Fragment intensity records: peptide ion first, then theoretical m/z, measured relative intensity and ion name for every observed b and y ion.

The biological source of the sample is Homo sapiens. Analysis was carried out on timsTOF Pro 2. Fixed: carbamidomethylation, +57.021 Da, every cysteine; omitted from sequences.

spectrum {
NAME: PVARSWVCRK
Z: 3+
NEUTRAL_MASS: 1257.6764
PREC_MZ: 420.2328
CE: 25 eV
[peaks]
303.214   4% <y2>,
349.193   6% <b6++>,
424.267   3% <b4>,
463.245   12% <y3>,
478.742   7% <b8++>,
496.266   11% <y7++>,
511.299   6% <b5>,
531.785   67% <y8++>,
562.313   12% <y4>,
581.319   100% <y9++>,
697.378   4% <b6>,
748.392   4% <y5>,
796.446   3% <b7>,
835.424   7% <y6>,
991.525   3% <y7>
}

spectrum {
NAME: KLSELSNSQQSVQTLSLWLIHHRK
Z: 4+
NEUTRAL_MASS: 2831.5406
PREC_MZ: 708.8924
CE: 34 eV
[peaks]
303.214   100% <y2>,
430.230   73% <b8++>,
494.259   77% <b9++>,
551.835   53% <y8++>,
558.288   89% <b10++>,
571.345   75% <b5>,
577.332   39% <y4>,
595.351   65% <y9++>,
601.804   57% <b11++>,
658.377   53% <b6>,
690.416   38% <y5>,
702.417   99% <y11++>,
766.446   75% <y12++>,
772.420   35% <b7>,
815.981   72% <y13++>,
859.452   85% <b8>,
859.497   74% <y14++>,
923.526   74% <y15++>,
987.555   50% <y16++>,
1031.071   59% <y17++>,
1301.670   19% <b12>,
1302.779   6% <y10>
}

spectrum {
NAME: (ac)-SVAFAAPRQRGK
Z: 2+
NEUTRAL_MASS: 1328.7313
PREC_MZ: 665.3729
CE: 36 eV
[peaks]
300.155   66% <b3>,
447.224   72% <b4>,
488.294   100% <y4>,
518.261   58% <b5>,
741.448   36% <y6>,
812.485   97% <y7>,
1101.628   36% <y10>
}

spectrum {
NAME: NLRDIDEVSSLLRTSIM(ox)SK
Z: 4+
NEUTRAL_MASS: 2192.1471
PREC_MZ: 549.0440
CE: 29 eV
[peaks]
228.134   35% <b2>,
234.145   32% <y2>,
428.712   35% <b7++>,
476.268   25% <y8++>,
499.262   44% <b4>,
532.810   22% <y9++>,
565.278   33% <b10++>,
576.326   46% <y10++>,
612.346   54% <b5>,
619.842   100% <y11++>,
669.376   48% <y12++>,
727.373   37% <b6>,
733.898   42% <y13++>,
791.411   45% <y14++>,
806.936   54% <b14++>,
838.445   35% <y7>,
856.416   53% <b7>
}

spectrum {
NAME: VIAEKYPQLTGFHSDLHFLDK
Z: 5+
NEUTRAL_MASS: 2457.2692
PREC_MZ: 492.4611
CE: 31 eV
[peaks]
262.140   71% <y2>,
375.224   58% <y3>,
386.721   32% <y6++>,
522.292   44% <y4>,
556.280   13% <y9++>,
658.325   100% <y11++>,
659.351   26% <y5>,
704.398   59% <b6>,
708.849   88% <y12++>,
772.435   36% <y6>,
801.451   66% <b7>,
829.420   43% <y14++>,
877.947   63% <y15++>,
887.462   81% <y7>,
974.494   66% <y8>,
1315.643   38% <y11>
}